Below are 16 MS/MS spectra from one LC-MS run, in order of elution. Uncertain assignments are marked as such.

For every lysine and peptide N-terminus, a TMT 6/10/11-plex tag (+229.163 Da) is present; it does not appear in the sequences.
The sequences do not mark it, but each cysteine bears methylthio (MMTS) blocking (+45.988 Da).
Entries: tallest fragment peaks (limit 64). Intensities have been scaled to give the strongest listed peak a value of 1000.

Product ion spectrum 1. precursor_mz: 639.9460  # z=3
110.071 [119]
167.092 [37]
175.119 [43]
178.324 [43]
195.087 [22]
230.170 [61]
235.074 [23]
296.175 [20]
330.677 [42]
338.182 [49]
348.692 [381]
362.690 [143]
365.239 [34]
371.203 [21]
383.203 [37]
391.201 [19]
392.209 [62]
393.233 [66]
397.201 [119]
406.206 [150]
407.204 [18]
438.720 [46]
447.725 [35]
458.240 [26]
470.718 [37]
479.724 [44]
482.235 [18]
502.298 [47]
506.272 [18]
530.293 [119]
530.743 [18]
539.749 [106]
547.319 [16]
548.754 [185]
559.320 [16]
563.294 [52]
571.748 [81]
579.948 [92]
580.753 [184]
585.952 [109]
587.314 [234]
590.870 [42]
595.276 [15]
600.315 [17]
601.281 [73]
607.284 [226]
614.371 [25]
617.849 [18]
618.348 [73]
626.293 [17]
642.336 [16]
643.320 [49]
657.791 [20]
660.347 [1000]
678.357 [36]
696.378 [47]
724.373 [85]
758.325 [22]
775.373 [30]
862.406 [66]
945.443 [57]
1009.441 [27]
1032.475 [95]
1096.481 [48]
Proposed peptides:
* YHGHSM[Oxidation]SDPGVS[Phospho]YR - firm, 99%
Peak annotations:
660.35	y6-H3PO4+
587.31	b3+
607.28	prec-H3PO4+++
580.75	b8++
406.21	b5++
362.69	b4++
110.07	H immonium
530.29	b2+
397.20	b5-H2O++
724.37	b4+
571.75	b8-H2O++
393.23	b1+
862.41	y8-H3PO4+
230.17	tag ion
563.29	y5-H3PO4+
338.18	y2+
1096.48	y10-H3PO4+
502.30	a2+
696.38	a4+
479.72	b6++
175.12	y1+
330.68	y6-H3PO4++
167.09	HG-CO internal
470.72	b6-H2O++
365.24	a1+
775.37	y7-H3PO4+
1009.44	y9-H3PO4+
235.07	SM[Oxidation] internal
195.09	HG internal
758.33	y6+
657.79	b10++
407.20	y3-H3PO4+
506.27	y4-H3PO4+
559.32	a3+

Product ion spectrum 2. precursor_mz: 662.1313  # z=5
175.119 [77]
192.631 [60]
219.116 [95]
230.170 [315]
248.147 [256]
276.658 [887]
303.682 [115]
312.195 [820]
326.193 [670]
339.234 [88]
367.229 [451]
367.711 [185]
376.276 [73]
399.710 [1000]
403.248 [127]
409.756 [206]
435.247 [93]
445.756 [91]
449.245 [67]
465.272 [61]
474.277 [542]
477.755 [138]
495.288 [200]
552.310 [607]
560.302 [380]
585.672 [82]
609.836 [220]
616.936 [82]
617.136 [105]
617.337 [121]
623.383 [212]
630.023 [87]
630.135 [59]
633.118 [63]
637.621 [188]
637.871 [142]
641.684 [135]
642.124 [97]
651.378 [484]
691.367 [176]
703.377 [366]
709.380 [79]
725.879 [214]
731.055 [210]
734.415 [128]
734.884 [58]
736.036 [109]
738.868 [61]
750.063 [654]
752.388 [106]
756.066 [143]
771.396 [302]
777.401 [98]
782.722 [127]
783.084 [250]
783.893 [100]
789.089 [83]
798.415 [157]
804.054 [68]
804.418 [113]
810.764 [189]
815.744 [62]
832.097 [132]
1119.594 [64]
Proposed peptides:
* HQGVM[Oxidation]VGM[Oxidation]GQKDS[Phospho]YVGDEAQSKR - firm, 98%
Peak annotations:
399.71	b5++
276.66	b3++
326.19	b4++
552.31	b3+
474.28	y6++
651.38	b4+
367.23	b1+
560.30	y8++
230.17	tag ion
248.15	b2++
609.84	y9++
725.88	y11-H3PO4++
623.38	a4+
409.76	y5++
495.29	b2+
691.37	y10++
798.42	b5+
477.76	b7++
734.42	b5-CH4SO+
736.04	y15+++
339.23	a1+
175.12	y1+
804.05	y17+++
449.25	b6++
1119.59	y8+
465.27	y6-H2O++

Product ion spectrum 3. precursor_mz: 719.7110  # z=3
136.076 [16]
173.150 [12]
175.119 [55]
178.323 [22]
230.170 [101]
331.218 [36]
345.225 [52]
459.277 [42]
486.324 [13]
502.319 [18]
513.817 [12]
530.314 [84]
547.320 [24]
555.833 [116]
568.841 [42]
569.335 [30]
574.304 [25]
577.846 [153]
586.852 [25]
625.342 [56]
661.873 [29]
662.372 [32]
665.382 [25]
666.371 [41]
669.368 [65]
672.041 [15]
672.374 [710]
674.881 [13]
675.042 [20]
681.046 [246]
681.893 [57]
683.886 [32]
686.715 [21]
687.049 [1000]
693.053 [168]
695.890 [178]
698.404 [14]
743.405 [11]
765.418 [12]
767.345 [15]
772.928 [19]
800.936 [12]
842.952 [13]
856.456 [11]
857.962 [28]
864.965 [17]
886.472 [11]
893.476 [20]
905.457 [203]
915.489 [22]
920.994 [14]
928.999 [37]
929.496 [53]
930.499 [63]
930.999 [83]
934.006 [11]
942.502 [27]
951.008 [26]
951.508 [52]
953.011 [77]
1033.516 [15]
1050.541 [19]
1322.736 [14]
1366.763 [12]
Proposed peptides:
* TQAYPDQKPGTS[Phospho]GLR - fair, 75%
* TQAYPDQKPGT[Phospho]SGLR - speculative, 25%
Peak annotations (best match):
687.05	prec-H3PO4+++
905.46	b6+
695.89	b8++
577.85	y9-H3PO4++
230.17	tag ion
530.31	b3+
669.37	y7-H3PO4+
175.12	y1+
345.23	y3+
459.28	b2+
331.22	b1+
683.89	y11-H3PO4++
857.96	b12-H3PO4++
772.93	b10++
502.32	a3+
864.97	y14-H3PO4++
136.08	Y immonium
1033.52	b7+
767.35	y7+
698.40	PDQK internal
486.32	QK internal
765.42	y12-H3PO4++
1366.76	y11-H3PO4+
800.94	y13-H3PO4++
513.82	y8-H3PO4++
886.47	b13-H3PO4++

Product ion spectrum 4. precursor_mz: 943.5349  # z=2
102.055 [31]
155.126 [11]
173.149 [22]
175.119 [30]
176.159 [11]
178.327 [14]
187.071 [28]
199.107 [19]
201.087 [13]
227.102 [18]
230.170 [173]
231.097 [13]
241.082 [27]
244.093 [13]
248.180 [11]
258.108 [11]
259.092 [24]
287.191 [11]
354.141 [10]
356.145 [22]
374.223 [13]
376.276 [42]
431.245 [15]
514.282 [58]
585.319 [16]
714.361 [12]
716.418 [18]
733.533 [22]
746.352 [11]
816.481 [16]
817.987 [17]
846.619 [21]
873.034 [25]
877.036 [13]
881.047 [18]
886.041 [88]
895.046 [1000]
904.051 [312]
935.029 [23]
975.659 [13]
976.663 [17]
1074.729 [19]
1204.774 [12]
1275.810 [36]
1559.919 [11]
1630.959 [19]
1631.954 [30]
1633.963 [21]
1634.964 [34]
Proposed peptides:
* GSGT[Phospho]AEVELKK - good, 90%
Peak annotations:
230.17	tag ion
514.28	b4-H3PO4+
376.28	y1+
102.06	E immonium
733.53	y2+
846.62	y3+
1074.73	y5+
585.32	b5-H3PO4+
431.25	b3+
374.22	b2+
975.66	y4+
714.36	b6-H3PO4+
287.19	b1+

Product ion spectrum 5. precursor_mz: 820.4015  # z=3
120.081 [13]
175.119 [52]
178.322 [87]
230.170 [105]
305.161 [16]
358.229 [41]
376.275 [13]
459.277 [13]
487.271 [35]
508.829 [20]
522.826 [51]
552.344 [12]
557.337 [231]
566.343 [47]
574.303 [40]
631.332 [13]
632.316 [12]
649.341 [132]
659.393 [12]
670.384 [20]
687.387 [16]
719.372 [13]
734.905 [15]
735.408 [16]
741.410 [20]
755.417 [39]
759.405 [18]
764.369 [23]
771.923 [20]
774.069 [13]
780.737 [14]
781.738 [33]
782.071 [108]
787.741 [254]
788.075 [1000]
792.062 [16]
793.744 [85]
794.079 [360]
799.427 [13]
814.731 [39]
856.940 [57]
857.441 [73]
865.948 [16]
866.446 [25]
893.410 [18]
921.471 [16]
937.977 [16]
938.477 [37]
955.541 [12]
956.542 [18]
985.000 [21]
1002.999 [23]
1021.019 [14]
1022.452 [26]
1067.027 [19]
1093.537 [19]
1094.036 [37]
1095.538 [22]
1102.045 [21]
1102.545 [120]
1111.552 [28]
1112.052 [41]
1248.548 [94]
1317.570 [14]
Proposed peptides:
* QESLKS[Phospho]PEEEDQQAFR - firm, 99%
Peak annotations:
787.74	prec-H3PO4+++
557.34	b6-H3PO4++
649.34	y5+
230.17	tag ion
1248.55	y10+
857.44	b11-H3PO4++ 13C
856.94	b11-H3PO4++
175.12	y1+
522.83	b5++
358.23	b1+
574.30	b3+
814.73	prec-NH3+++
487.27	b2+
1022.45	y8+
764.37	y6+
985.00	b13-H3PO4++
670.38	b8-H3PO4++
893.41	y7+
735.41	b9-H3PO4++ 13C
687.39	b4+
305.16	y2-NH3+
937.98	y14-H3PO4++
734.91	b9-H3PO4++
1317.57	y11-H3PO4+
719.37	b8++
120.08	F immonium
799.43	b10-H3PO4++
459.28	a2+
632.32	y5-NH3+
659.39	a4+

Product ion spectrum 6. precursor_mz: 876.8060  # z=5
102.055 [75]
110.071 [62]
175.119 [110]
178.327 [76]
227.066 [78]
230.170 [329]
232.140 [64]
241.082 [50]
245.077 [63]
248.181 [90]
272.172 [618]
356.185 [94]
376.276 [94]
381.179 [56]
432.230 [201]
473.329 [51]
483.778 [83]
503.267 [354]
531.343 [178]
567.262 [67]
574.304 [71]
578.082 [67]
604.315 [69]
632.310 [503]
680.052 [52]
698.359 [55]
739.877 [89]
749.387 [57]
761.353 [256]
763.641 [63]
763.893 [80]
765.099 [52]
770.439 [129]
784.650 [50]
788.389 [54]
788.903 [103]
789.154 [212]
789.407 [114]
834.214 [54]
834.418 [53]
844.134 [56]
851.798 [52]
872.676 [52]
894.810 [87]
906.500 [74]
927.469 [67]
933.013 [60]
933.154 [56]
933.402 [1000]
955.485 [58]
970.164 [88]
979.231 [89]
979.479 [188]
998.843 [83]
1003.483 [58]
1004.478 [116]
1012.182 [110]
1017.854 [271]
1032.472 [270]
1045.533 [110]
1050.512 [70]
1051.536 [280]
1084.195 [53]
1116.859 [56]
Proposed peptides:
* SDAEEDGVTGS[Phospho]QDEEDSKPKAEEDEILNRS[Phospho]PR - tentative, 40%
* SDAEEDGVTGSQDEEDS[Phospho]KPKAEEDEILNRS[Phospho]PR - tentative, 40%
* SDAEEDGVT[Phospho]GSQDEEDSKPKAEEDEILNRS[Phospho]PR - speculative, 5%
Peak annotations (best match):
933.40	b7+
272.17	y2+
632.31	b4+
503.27	b3+
230.17	tag ion
1032.47	b8+
761.35	b5+
432.23	b2+
1004.48	a8+
175.12	y1+
483.78	y8-H3PO4++
227.07	ED-H2O internal
102.06	E immonium
604.32	a4+
927.47	y19+++
245.08	ED internal
933.01	y14-H3PO4++
1116.86	y24+++

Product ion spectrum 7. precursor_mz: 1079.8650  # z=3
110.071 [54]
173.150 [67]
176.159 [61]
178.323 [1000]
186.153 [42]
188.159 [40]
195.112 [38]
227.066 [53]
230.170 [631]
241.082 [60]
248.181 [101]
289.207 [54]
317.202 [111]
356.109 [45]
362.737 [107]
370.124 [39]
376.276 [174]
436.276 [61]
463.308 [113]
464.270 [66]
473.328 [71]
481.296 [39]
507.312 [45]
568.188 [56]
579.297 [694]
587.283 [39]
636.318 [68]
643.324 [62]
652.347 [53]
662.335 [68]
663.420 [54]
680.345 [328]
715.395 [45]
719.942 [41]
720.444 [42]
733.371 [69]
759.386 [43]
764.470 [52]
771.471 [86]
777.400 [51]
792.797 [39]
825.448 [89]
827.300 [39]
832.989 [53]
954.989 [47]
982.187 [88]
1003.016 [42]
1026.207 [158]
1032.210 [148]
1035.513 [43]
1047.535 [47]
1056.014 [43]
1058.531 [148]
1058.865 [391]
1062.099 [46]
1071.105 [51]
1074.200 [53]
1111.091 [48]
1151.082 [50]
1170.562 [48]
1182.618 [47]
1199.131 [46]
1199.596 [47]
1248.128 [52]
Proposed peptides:
* SFDTPPPPM[Oxidation]DEKHNYY[Phospho]TSISK - tentative, 55%
* SFDTPPPPM[Oxidation]DEKHNY[Phospho]YTSISK - tentative, 45%
Peak annotations (best match):
579.30	b3+
230.17	tag ion
1058.87	prec-CH4SO+++ 13C
680.35	b4+
376.28	y1+
1058.53	prec-CH4SO+++
463.31	y2+
317.20	b1+
662.34	b4-H2O+
464.27	b2+
436.28	a2+
110.07	H immonium
289.21	a1+
663.42	y4+
652.35	a4+
764.47	y5+
777.40	b5+
1170.56	y7+
759.39	b5-H2O+

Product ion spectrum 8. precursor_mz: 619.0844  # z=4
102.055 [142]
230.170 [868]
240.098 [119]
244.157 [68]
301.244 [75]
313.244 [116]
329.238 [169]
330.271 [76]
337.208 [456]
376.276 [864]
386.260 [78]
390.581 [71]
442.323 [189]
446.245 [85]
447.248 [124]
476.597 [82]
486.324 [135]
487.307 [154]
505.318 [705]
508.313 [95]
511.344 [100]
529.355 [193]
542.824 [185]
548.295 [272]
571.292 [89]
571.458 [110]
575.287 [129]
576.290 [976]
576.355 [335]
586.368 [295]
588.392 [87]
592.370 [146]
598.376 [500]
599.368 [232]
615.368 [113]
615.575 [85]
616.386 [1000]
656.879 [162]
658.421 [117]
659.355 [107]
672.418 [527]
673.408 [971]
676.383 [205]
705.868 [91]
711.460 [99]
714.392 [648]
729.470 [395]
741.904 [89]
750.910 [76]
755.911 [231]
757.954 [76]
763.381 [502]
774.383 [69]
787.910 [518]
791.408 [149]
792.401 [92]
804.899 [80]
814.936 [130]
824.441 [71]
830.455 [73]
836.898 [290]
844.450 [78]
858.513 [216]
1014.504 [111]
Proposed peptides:
* VISSIEQKTS[Phospho]ADGNEK - fair, 65%
* VISSIEQKT[Phospho]SADGNEK - speculative, 30%
Peak annotations (best match):
616.39	b4+
230.17	tag ion
376.28	y1+
505.32	y2+
672.42	b8++
598.38	b4-H2O+
729.47	b5+
858.51	b6+
676.38	y4+
529.36	b3+
442.32	b2+
329.24	b1+
487.31	y2-H2O+
791.41	y5+
102.06	E immonium
615.37	EQK internal
659.36	y4-NH3+
511.34	b3-H2O+
711.46	b5-H2O+
588.39	a4+
301.24	a1+
774.38	y5-NH3+
244.16	y2-H2O++

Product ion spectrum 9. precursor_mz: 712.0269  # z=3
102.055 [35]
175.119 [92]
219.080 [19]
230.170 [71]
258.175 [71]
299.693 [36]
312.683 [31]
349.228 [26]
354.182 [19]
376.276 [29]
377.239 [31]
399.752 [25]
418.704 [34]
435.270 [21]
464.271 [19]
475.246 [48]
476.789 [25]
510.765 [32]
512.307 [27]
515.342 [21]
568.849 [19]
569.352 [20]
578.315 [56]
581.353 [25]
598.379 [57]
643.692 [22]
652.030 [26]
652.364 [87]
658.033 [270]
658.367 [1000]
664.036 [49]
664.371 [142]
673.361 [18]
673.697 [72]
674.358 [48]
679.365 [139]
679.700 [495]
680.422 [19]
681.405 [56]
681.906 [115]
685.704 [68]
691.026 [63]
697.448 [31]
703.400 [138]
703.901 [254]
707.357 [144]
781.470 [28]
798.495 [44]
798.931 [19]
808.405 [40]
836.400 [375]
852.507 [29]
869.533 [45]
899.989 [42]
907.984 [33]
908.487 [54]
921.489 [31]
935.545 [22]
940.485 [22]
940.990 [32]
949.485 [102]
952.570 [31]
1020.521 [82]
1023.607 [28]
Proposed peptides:
* FSNEEIAM[Oxidation]ATVT[Phospho]ALRR - firm, 99%
Peak annotations:
836.40	b5+
707.36	b4+
679.37	prec-H3PO4+++
949.49	b6+
175.12	y1+
1020.52	b7+
230.17	tag ion
258.18	y4++
598.38	y5-H3PO4+
578.32	b3+
869.53	y8-H3PO4+
798.50	y7-H3PO4+
808.41	a5+
299.69	y5-H3PO4++
102.06	E immonium
377.24	b1+
697.45	y6-H3PO4+
921.49	a6+
349.23	y6-H3PO4++
399.75	y7-H3PO4++
435.27	y8-H3PO4++
515.34	y4+
464.27	b2+

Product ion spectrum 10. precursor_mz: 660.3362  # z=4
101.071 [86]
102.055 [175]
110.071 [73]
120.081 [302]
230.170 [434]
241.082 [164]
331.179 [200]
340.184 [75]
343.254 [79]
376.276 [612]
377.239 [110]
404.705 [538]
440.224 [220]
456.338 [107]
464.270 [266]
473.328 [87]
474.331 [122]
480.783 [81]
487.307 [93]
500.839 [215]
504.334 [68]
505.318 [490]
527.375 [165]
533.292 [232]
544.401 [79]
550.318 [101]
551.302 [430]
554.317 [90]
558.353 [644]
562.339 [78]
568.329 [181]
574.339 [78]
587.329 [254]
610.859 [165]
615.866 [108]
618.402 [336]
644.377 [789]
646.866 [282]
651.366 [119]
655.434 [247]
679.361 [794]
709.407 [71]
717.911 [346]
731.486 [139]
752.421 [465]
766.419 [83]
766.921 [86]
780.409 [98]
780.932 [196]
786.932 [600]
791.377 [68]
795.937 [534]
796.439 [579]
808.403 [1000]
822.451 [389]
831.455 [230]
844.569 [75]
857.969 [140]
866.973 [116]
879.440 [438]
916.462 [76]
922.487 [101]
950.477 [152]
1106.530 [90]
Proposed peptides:
* FSSQEAASS[Phospho]FGDDRLLIEK - good, 90%
* FSSQEAAS[Phospho]SFGDDRLLIEK - speculative, 5%
Peak annotations (best match):
808.40	b5+
679.36	b4+
644.38	y9++
558.35	y7++
376.28	y1+
796.44	y12-H3PO4++ 13C
795.94	y12-H3PO4++
505.32	y2+
752.42	y11-H3PO4++
879.44	b6+
230.17	tag ion
551.30	b3+
717.91	y10++
618.40	y3+
120.08	F immonium
464.27	b2+
533.29	b3-H2O+
831.46	y13-H3PO4++
500.84	y6++
102.06	E immonium
950.48	b7+
731.49	y4+
651.37	a4+
866.97	y14-H3PO4++
377.24	b1+
615.87	y8++
922.49	a7+
780.41	a5+
487.31	y2-H2O+
1106.53	b9-H3PO4+
101.07	Q immonium
844.57	y5+
791.38	b5-NH3+

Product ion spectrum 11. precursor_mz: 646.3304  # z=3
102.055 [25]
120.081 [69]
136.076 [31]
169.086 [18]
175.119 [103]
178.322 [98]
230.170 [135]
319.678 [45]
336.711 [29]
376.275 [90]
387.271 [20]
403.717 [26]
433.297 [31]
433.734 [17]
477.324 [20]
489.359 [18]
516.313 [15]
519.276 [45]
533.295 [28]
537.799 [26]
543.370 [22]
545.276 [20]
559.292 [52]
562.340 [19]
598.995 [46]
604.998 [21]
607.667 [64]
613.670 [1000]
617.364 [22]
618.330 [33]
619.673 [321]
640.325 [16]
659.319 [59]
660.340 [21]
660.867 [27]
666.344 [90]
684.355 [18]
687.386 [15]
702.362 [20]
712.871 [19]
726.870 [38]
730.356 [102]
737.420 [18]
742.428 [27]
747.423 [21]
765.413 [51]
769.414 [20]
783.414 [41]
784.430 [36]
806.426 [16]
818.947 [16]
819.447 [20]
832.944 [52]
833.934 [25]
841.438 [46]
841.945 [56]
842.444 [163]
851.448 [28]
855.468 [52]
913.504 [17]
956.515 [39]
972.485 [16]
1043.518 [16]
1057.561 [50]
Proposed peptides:
* GYS[Phospho]FVTTAEREIVR - firm, 99%
Peak annotations:
613.67	prec-H3PO4+++
230.17	tag ion
175.12	y1+
666.34	b4-H3PO4+
120.08	F immonium
855.47	y7-NH3+
832.94	b13-H3PO4++
765.41	b5-H3PO4+
1057.56	y9-NH3+
519.28	b3-H3PO4+
783.41	b12-H3PO4++
956.52	y8-NH3+
726.87	b11-H3PO4++
784.43	y6-NH3+
136.08	Y immonium
336.71	y5++
660.87	y11++
537.80	y9++
102.06	E immonium
387.27	y3+
640.33	prec-H2O+++
516.31	y4+

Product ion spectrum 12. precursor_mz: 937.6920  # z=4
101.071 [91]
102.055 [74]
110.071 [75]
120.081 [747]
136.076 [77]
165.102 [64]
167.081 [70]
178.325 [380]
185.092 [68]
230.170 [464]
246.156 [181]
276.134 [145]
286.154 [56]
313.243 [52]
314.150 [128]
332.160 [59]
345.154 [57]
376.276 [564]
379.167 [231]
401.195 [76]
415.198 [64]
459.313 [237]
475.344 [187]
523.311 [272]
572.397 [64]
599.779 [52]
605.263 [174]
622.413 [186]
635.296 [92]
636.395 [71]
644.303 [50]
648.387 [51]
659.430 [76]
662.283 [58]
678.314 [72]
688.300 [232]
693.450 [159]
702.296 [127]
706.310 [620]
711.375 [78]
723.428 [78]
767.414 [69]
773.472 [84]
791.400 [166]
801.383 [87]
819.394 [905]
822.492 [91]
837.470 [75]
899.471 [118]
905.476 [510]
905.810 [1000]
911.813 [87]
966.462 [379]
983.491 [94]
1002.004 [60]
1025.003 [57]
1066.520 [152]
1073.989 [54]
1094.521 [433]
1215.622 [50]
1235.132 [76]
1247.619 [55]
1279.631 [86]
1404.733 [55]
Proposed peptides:
* CPETLFQPSFIGM[Oxidation]ESAGIHETTY[Phospho]NSIM[Oxidation]K - speculative, 25%
* CPETLFQPS[Phospho]FIGM[Oxidation]ESAGIHETTYNSIM[Oxidation]K - speculative, 25%
* CPETLFQPSFIGM[Oxidation]ES[Phospho]AGIHETTYNSIM[Oxidation]K - speculative, 20%
* CPETLFQPSFIGM[Oxidation]ESAGIHET[Phospho]TYNSIM[Oxidation]K - speculative, 10%
* other - speculative, 20%
Peak annotations (best match):
819.39	b5+
120.08	F immonium
706.31	b4+
376.28	y1+
230.17	tag ion
1094.52	b7+
966.46	b6+
523.31	y2+
459.31	y2-CH4SO+
688.30	b4-H2O+
379.17	b1+
605.26	b3+
791.40	a5+
1066.52	a7+
276.13	FQ internal
314.15	PSF-H2O internal
101.07	Q immonium
801.38	b5-H2O+
773.47	y5-CH4SO+
723.43	y4+
136.08	Y immonium
659.43	y4-CH4SO+
110.07	H immonium
837.47	y5+
102.06	E immonium
678.31	a4+
636.40	y3+
167.08	PS-H2O internal
185.09	PS internal
572.40	y3-CH4SO+
332.16	PSF internal

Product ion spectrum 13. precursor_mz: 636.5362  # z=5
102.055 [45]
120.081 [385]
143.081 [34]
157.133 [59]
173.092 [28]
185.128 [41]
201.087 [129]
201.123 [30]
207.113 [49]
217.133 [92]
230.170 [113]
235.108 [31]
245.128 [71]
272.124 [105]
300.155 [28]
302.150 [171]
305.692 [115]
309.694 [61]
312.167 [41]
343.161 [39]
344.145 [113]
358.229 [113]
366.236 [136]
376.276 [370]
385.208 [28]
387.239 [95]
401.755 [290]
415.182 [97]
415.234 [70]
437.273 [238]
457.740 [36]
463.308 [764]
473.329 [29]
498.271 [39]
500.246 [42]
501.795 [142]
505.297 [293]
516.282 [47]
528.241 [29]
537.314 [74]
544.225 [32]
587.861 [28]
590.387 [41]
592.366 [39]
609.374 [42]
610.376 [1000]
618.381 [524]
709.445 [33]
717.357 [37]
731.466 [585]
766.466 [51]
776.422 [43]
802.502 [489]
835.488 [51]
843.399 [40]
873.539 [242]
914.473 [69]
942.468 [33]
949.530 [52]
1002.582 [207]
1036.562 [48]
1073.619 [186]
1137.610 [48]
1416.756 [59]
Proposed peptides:
* QFLLAAEAIDDIPFGITSNS[Phospho]GVFSK - good, 95%
Peak annotations:
610.38	y3+
463.31	y2+
731.47	b4+
618.38	b3+
802.50	b5+
120.08	F immonium
376.28	y1+
505.30	b2+
873.54	b6+
1002.58	b7+
1073.62	b8+
302.15	PFG internal
201.09	AE internal
305.69	y3++
358.23	b1+
344.15	IDD internal
230.17	tag ion
272.12	AAE internal
415.18	AIDD internal
217.13	PF-CO internal
245.13	PF internal
415.23	IPFG internal
157.13	LA-CO internal
1416.76	b11+
949.53	y7-H3PO4+
766.47	y5+
835.49	y6-H3PO4+
207.11	FS-CO internal
1137.61	y9-H3PO4+
1036.56	y8-H3PO4+
516.28	PFGIT internal
102.06	E immonium
776.42	y13-H3PO4++
185.13	LA internal
590.39	a3+
592.37	y3-H2O+
343.16	AAEA internal
143.08	AA internal
709.45	y4+
235.11	FS internal
300.16	AID internal
173.09	AE-CO internal
385.21	LAAE internal

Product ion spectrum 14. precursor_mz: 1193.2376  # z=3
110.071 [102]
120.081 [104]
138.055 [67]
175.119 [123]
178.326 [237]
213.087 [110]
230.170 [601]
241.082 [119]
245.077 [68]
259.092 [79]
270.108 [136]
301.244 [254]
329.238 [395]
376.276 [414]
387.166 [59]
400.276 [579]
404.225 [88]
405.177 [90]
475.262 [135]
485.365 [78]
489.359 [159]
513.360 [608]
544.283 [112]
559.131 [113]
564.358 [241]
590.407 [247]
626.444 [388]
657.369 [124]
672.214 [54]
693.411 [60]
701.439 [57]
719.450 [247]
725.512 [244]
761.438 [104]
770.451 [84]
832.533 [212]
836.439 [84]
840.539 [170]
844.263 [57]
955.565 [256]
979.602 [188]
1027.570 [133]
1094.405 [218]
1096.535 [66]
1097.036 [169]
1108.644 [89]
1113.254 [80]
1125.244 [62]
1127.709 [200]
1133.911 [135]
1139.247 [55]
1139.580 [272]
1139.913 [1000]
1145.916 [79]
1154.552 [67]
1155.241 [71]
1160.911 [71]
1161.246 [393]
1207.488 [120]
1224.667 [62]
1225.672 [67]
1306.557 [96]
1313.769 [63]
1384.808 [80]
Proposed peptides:
* VAILVDDM[Oxidation]ADTCGTICHAADKLLS[Phospho]AGATR - firm, 99%
Peak annotations:
513.36	b3+
230.17	tag ion
400.28	b2+
329.24	b1+
626.44	b4+
955.57	b7+
301.24	a1+
725.51	b5+
564.36	y9-H3PO4++
1127.71	y9-H3PO4+
840.54	b6+
1097.04	y19-H3PO4++ 13C
475.26	y5+
657.37	y7-H3PO4+
175.12	y1+
544.28	y6-H3PO4+
761.44	y13-H3PO4++
110.07	H immonium
404.23	y4+
770.45	y8-H3PO4+
1384.81	y12-H3PO4+
485.37	a3+
1225.67	b10-CH4SO+ 13C
1096.54	y19-H3PO4++
1313.77	y11-H3PO4+
1224.67	b10-CH4SO+

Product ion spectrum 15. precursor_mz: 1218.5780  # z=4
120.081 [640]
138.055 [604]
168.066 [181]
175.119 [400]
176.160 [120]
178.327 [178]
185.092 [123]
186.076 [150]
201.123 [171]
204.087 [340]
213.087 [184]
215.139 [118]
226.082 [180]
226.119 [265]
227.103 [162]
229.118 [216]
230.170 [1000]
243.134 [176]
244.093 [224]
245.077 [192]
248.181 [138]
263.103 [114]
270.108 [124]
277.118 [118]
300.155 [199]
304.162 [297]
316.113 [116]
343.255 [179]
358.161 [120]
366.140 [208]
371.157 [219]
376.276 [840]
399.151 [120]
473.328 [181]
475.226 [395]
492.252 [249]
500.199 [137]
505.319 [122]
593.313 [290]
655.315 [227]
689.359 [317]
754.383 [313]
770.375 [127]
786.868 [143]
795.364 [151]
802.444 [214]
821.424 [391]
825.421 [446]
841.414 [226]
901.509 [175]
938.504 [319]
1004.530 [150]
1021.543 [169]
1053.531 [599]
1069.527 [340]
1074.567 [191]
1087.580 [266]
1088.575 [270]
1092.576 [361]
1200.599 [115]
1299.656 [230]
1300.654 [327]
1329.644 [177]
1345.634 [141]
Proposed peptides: unassigned

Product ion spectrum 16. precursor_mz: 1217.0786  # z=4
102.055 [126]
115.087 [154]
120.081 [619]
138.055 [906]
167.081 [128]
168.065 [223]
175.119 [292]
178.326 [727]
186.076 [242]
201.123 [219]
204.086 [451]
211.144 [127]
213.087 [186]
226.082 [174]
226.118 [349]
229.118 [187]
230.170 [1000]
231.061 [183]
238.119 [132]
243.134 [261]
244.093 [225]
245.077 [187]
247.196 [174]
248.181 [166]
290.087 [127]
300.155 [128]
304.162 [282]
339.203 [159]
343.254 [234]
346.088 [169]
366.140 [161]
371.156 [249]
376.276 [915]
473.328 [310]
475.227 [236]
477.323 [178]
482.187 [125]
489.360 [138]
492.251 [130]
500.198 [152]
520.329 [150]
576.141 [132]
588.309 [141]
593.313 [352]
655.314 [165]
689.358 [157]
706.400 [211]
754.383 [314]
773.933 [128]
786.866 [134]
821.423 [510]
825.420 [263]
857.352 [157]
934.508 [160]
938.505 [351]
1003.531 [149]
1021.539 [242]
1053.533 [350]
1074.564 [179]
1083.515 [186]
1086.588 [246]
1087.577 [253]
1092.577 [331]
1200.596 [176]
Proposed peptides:
* LCYVALDFEQEM[Oxidation]ATAASSSSLEKSY[Phospho]ELPDGQVITIGNER - speculative, 25%
* LCYVALDFEQEM[Oxidation]ATAAS[Phospho]SSSLEKSYELPDGQVITIGNER - speculative, 10%
* LCYVALDFEQEM[Oxidation]ATAASS[Phospho]SSLEKSYELPDGQVITIGNER - speculative, 10%
* LCYVALDFEQEM[Oxidation]ATAASSS[Phospho]SLEKSYELPDGQVITIGNER - speculative, 10%
* other - tentative, 45%
Peak annotations (best match):
230.17	tag ion
120.08	F immonium
938.51	b6+
1053.53	b7+
754.38	b4+
175.12	y1+
304.16	y2+
825.42	b5+
1086.59	y10+
475.23	y4+
343.25	b1+
1200.60	b8+
655.31	b3+
689.36	y6+
588.31	y5+
238.12	y4++
492.25	b2+
300.16	ALD internal
102.06	E immonium

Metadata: Sample: Mus musculus. Recorded for this sample: strain: C57BL/6J; material: quadriceps muscle; extract: TiO2 phosphopeptide enrichment (acetyl-lysine flow-through); sex: male; mixed groups: young, aged, aged + Corylin, pooled reference. Proteins were subjected to digestion with trypsin. The mass spectrometer used for acquisition was Orbitrap Fusion Lumos.